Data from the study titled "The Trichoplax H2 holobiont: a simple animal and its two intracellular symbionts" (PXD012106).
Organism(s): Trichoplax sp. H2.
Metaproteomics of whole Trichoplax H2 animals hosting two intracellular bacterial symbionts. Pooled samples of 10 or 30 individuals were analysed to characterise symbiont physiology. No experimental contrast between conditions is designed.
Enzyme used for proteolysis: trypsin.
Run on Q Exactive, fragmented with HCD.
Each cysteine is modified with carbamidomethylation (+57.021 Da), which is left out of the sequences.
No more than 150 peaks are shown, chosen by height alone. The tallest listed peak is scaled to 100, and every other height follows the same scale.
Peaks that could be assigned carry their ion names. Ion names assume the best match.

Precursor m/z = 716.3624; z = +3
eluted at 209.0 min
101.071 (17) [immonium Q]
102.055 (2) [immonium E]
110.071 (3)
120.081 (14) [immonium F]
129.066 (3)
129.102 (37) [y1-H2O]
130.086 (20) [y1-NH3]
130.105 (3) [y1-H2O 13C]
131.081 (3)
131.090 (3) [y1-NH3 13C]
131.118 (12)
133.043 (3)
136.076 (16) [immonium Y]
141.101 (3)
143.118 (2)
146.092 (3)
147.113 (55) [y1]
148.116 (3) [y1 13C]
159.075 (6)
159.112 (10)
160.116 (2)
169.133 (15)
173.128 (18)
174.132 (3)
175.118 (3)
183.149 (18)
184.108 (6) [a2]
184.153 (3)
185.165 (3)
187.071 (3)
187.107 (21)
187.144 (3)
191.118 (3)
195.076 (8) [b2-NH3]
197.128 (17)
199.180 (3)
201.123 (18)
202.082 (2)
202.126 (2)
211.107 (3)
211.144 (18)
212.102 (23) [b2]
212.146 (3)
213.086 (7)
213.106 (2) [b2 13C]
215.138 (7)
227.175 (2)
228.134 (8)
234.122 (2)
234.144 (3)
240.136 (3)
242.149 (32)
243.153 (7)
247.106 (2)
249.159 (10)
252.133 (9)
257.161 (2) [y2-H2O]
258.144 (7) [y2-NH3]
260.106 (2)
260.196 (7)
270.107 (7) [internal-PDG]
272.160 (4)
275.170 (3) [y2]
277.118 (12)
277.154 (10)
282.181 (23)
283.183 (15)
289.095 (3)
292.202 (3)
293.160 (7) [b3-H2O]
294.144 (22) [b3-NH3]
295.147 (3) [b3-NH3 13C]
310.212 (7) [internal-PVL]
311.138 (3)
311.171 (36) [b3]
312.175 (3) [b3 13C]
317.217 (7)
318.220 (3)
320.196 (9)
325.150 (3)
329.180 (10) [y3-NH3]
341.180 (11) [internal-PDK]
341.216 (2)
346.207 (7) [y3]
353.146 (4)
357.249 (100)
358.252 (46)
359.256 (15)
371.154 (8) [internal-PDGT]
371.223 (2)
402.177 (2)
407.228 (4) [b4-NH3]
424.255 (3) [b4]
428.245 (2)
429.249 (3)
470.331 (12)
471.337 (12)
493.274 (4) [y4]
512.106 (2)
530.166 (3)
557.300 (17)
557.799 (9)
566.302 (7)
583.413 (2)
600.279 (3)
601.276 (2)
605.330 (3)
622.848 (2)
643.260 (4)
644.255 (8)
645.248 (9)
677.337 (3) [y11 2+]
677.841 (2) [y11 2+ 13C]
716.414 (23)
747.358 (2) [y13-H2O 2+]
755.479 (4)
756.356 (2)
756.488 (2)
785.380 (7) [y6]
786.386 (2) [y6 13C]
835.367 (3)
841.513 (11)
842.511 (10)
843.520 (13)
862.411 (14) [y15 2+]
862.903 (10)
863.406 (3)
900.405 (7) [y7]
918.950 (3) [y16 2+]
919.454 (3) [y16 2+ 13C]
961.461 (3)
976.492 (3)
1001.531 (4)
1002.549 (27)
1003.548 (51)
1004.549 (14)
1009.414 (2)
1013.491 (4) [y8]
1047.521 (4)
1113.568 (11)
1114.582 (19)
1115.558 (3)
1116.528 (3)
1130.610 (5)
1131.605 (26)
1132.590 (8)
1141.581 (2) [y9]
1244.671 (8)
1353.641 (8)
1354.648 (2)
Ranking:
  NPVLPDGTPDKIDYEFAQK 0.99
PTMs: none | Formula: C97H147N23O32 | Mass error: +3.3 ppm | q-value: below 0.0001 | Protein: Kinesin-like protein (TRIADDRAFT_30614, B3S7H1) | Residues: 547-565 | Precursor neutral mass: 2146.065 Da
Probably mixed in: VSIQCSGNLLPIK, charge 2, m/z 714.90; its peaks: b2 187.107, y2 260.196, y3 357.249, y4 470.331, y5 583.413, y8 841.513